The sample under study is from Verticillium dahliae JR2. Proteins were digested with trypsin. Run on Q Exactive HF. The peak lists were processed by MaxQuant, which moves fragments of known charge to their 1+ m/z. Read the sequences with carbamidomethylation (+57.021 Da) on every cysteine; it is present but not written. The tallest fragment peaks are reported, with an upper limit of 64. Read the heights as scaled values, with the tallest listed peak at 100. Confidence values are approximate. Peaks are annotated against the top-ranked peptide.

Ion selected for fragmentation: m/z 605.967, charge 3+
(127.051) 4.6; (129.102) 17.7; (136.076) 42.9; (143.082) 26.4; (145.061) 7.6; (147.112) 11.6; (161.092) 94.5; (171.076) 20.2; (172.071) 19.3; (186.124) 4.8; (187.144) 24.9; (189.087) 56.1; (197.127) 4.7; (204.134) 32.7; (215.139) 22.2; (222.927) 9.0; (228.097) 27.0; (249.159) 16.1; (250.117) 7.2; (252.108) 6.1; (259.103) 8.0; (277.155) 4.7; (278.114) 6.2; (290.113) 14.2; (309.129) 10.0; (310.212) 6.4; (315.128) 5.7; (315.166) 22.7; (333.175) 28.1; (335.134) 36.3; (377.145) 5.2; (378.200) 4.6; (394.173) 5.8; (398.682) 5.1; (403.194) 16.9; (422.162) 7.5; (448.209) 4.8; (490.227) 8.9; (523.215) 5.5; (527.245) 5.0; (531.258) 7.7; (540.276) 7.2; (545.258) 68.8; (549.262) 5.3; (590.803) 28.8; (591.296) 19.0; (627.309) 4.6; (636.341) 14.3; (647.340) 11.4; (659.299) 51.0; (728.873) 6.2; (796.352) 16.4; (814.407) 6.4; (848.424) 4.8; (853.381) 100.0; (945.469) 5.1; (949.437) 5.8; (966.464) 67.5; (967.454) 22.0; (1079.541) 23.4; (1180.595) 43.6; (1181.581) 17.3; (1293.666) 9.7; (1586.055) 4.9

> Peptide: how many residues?
17 amino acid residues.

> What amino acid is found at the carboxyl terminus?
K, that is, lysine.

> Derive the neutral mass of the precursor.
Multiplying (m/z − 1.00728) by 3 gives a neutral mass of 1814.879 Da.

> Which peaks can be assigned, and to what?
| m/z | ion |
|---|---|
| 853.381 | y(8) |
| 161.092 | a(2) |
| 545.258 | y(5) |
| 966.464 | y(9) |
| 189.087 | b(2) |
| 659.299 | y(6) |
| 1180.595 | y(11) |
| 136.076 | Imm-Y |
| 335.134 | int GNY |
| 204.134 | y(2) |
| 590.803 | y(11)++ |
| 333.175 | y(3) |
| 228.097 | b(3)-H2O |
| 187.144 | int IT-CO |
| 1079.541 | y(10) |
| 315.166 | y(3)-H2O |
| 215.139 | int IT |
| 171.076 | b(2)-H2O |
| 172.071 | int GN |
| 129.102 | y(1)-H2O |
| 796.352 | y(7) |
| 249.159 | int YI-CO |
| 147.112 | y(1) |
| 647.340 | y(12)++ |
| 309.129 | int GHN |
| 1293.666 | y(12) |
| 259.103 | int SGN |
| 145.061 | int SG |
| 250.117 | int NY-CO |
| 540.276 | y(10)++ |
| 814.407 | y(15)++ |
| 278.114 | int NY |
| 728.873 | y(13)++ |
| 252.108 | int HN |
| 949.437 | y(9)-NH3 |
| 523.215 | b(5) |
| 398.682 | y(7)++ |
| 527.245 | y(5)-H2O |
| 448.209 | y(4) |
| 186.124 | y(2)-H2O |
| 277.155 | int YI |
| 197.127 | int IT-H2O |
| 627.309 | b(12)-H2O++ |
| 378.200 | int YIT |
| 127.051 | int SG-H2O |

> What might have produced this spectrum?
TSGNYITIIGHNPDEGK
ID confidence: 99%
Competing matches: none close

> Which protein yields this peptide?
Uncharacterized protein (BJF96_g1624, A0A444RZD8), residues 129 to 145.